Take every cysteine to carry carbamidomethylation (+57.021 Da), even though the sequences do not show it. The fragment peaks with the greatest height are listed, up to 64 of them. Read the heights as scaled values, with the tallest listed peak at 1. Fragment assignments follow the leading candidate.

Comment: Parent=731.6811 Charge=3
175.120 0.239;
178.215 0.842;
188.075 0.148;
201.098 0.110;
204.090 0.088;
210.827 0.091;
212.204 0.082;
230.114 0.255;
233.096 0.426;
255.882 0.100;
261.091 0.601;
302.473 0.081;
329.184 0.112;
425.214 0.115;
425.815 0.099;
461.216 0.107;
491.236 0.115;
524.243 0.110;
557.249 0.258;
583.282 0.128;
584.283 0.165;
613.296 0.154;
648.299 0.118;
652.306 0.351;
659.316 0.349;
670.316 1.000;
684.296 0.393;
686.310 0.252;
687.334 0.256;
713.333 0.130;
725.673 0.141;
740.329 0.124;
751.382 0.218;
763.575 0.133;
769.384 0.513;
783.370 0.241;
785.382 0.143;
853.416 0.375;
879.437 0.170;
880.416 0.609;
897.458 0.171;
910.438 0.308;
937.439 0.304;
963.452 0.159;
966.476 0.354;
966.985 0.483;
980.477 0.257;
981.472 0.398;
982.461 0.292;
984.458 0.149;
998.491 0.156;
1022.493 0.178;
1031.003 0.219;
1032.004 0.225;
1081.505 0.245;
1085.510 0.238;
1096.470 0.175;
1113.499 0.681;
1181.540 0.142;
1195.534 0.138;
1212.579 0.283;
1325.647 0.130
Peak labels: 175.120: y1 +R, 425.214: y3 +SY, 613.296: y5 +ST, 670.316: y6 +G, 769.384: y7 +V, 880.416: y8 +Q[Ammonia-loss], 981.472: y9 +T, 491.236: y9 2+, 910.438: y17 2+, 966.985: y18 2+ +L, 261.091: b2 +ME, 659.316: b5 +LER, 984.458: b9, 1113.499: b10 +E, 557.249: b10 2+, 1212.579: b11 +V, 652.306: y6-H2O, 751.382: y7-H2O, 963.452: y9-H2O, 1022.493: y19-H2O 2+, 1096.470: b10-NH3, 1195.534: b11-NH3, 648.299: b12-H2O 2+, 233.096: a2, 1085.510: a10, 725.673: prec-H2O 3+
Best hit: MELERPGGNEVTQ[Ammonia-loss]VGSTSYR (moderate)
Precursor neutral mass: 2192.021 Da

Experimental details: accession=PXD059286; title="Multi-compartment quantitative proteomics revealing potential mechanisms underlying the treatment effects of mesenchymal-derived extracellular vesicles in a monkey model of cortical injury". Biological source: Macaca mulatta. High Select depletion of abundant plasma proteins, detergent-cocktail extraction, precipitation and on-pellet trypsin digestion (SEPOD); nano-LC on 65 cm CSH C18 column, 180 min gradient, Orbitrap Fusion Lumos DDA, 240k MS1, HCD MS2 in Orbitrap. The sample: material: depleted plasma; health: cortical injury of primary motor cortex; time: 14 days after injury (before second infusion). Digestion was done with trypsin. Acquired on Orbitrap Fusion Lumos with HCD.